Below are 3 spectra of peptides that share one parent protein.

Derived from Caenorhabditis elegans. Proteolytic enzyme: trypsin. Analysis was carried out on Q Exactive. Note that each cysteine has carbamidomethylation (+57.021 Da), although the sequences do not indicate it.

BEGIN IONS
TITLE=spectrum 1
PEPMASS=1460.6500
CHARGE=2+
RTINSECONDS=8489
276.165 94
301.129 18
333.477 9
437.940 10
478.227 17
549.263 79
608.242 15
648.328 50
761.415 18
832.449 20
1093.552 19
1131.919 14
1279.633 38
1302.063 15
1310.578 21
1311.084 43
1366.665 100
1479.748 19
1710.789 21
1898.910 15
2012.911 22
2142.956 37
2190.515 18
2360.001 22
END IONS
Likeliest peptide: WNPYSMEGGSTCAISGENFAIVASDTR [secure, 99%]
Ion assignments: y2 (276.165), b2 (301.129), y4 (478.227), y5 (549.263), internal PYSME (608.242), y6 (648.328), y7 (761.415), y8 (832.449), y10 (1093.552), y12 (1279.633), y25-NH3++ (1302.063), y25++ (1310.578), y25++ isotope (1311.084), y13 (1366.665), y14 (1479.748), y16 (1710.789), y18 (1898.910), y20 (2012.911)

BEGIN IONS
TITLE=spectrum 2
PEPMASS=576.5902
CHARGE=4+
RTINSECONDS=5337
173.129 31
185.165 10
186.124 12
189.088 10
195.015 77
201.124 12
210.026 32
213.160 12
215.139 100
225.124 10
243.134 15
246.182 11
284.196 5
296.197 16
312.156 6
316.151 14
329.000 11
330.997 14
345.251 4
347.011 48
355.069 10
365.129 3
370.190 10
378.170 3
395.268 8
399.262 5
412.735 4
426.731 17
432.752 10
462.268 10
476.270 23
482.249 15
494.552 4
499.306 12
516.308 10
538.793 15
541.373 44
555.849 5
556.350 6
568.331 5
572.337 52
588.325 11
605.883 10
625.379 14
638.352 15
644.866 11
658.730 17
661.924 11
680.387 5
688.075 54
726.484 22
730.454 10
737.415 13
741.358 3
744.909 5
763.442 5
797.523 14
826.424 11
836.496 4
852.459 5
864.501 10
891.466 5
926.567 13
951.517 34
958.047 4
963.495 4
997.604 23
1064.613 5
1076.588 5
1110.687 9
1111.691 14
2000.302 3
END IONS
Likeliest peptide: EISTGDKIHLVIAEAGKPVVVK [secure, 99%]
Ion assignments: y3++ (173.129), internal LV-CO (185.165), internal GK (186.124), internal ST (189.088), internal IS (201.124), internal LV (213.160), a2 (215.139), b2-H2O (225.124), b2 (243.134), y2 (246.182), internal VIA (284.196), internal PVV (296.197), b3-H2O (312.156), y3 (345.251), internal PVVV (395.268), y8++ (399.262), b9-H2O++ (482.249), y10++ (499.306), b10-H2O++ (538.793), y5 (541.373), y11++ (555.849), y11++ isotope (556.350), prec-NH3++++ (572.337), b17+++ (588.325), b12-H2O++ (644.866), y19+++ (658.730), y13++ (661.924), b13-H2O++ (680.387), y7 (726.484), y14++ (730.454), b14-H2O++ (744.909), y8 (797.523), b8-H2O (826.424), y9 (926.567), b9-H2O (963.495), y10 (997.604), y11 (1110.687)

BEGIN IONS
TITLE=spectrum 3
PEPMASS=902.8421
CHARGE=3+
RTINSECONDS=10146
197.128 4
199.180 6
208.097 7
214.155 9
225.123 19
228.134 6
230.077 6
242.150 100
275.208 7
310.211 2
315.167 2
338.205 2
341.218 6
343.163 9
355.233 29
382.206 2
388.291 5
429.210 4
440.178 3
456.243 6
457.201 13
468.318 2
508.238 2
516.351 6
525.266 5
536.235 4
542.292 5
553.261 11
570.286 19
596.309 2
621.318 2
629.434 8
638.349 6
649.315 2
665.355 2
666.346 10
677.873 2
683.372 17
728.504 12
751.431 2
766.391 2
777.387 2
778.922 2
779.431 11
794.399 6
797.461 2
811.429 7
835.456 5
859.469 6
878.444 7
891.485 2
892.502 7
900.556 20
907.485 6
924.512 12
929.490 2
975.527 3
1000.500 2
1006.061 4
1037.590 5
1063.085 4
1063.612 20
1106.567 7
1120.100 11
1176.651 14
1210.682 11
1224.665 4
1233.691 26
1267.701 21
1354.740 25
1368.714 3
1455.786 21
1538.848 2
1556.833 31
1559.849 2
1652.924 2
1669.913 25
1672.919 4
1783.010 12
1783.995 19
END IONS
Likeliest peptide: IQILNDNIILTTSGFYGDVLQLKK [secure, 99%]
Ion assignments: a2 (214.155), b2-NH3 (225.123), internal LN (228.134), internal ND (230.077), b2 (242.150), y2 (275.208), b3-NH3 (338.205), internal ILN (341.218), internal LND (343.163), b3 (355.233), y3 (388.291), internal ILND (456.243), internal LNDN (457.201), b4 (468.318), y4 (516.351), y5 (629.434), y12++ (677.873), y6 (728.504), y14++ (778.922), b7-NH3 (794.399), b7 (811.429), y15++ (835.456), y8 (900.556), b8-NH3 (907.485), b8 (924.512), b9 (1037.590), y19++ (1063.085), y9 (1063.612), y20++ (1120.100), y21++ (1176.651), y10 (1210.682), y22-NH3++ (1224.665), y11 (1267.701), y12 (1354.740), y13 (1455.786), y14 (1556.833), y15 (1669.913), y16 (1783.010)

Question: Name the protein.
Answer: Proteasome subunit beta type-1 (pbs-6, P34286).

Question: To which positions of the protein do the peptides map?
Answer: WNPYSMEGGSTCAISGENFAIVASDTR (44-70), IQILNDNIILTTSGFYGDVLQLKK (86-109), EISTGDKIHLVIAEAGKPVVVK (230-251).

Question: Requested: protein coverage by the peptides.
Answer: They cover 73 of 258 residues (28%).